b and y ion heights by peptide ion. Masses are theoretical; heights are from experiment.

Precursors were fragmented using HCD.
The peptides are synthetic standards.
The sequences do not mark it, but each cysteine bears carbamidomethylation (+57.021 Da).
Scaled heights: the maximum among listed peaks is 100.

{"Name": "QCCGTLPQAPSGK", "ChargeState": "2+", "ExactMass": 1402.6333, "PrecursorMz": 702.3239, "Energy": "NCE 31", "peak_list": [[147.113, 8, "y1"], [204.134, 8, "y2"], [289.096, 19, "b2"], [291.166, 10, "y3"], [342.687, 5, "y7^2"], [388.219, 97, "y4"], [449.127, 3, "b3"], [449.753, 1, "y9^2"], [459.256, 32, "y5"], [558.279, 1, "y11^2"], [587.315, 9, "y6"], [607.196, 4, "b5"], [684.367, 100, "y7"], [797.452, 17, "y8"], [817.333, 2, "b7"], [898.499, 21, "y9"], [955.521, 22, "y10"], [1016.429, 2, "b9"], [1115.551, 10, "y11"], [1275.582, 1, "y12"]]}

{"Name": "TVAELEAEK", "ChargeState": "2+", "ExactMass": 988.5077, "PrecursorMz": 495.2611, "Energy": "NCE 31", "peak_list": [[147.113, 14, "y1"], [201.123, 42, "b2"], [272.160, 4, "b3"], [276.155, 8, "y2"], [347.193, 13, "y3"], [359.685, 1, "y6^2"], [395.203, 1, "y7^2"], [401.203, 2, "b4"], [444.737, 1, "y8^2"], [476.235, 8, "y4"], [514.287, 1, "b5"], [589.319, 13, "y5"], [718.362, 11, "y6"], [789.399, 100, "y7"], [888.467, 4, "y8"]]}

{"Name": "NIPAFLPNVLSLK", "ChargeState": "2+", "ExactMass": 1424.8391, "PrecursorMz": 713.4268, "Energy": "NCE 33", "peak_list": [[147.113, 13, "y1"], [228.134, 15, "b2"], [260.197, 4, "y2"], [325.187, 18, "b3"], [347.229, 13, "y3"], [460.313, 6, "y4"], [599.863, 10, "y11^2"], [770.477, 100, "y7"], [883.561, 22, "y8"], [1030.630, 38, "y9"], [1101.667, 29, "y10"], [1198.719, 47, "y11"]]}

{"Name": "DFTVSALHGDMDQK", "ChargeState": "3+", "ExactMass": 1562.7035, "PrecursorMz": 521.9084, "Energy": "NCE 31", "peak_list": [[138.089, 2, "y2^2"], [147.113, 59, "y1"], [263.103, 75, "b2"], [275.171, 89, "y2"], [347.147, 5, "y6^2"], [364.150, 28, "b3"], [390.198, 6, "y3"], [415.677, 41, "y7^2"], [463.219, 1, "b4"], [472.219, 18, "y8^2"], [507.737, 13, "y9^2"], [551.253, 100, "y10^2"], [600.788, 64, "y11^2"], [621.288, 3, "b6"], [636.266, 13, "y5"], [645.277, 1, "b12^2"], [651.311, 68, "y12^2"], [693.287, 84, "y6"], [724.846, 1, "y13^2"], [830.346, 72, "y7"], [928.452, 1, "b9"], [943.430, 24, "y8"], [1014.467, 13, "y9"], [1101.499, 35, "y10"], [1174.520, 1, "b11"], [1200.568, 1, "y11"]]}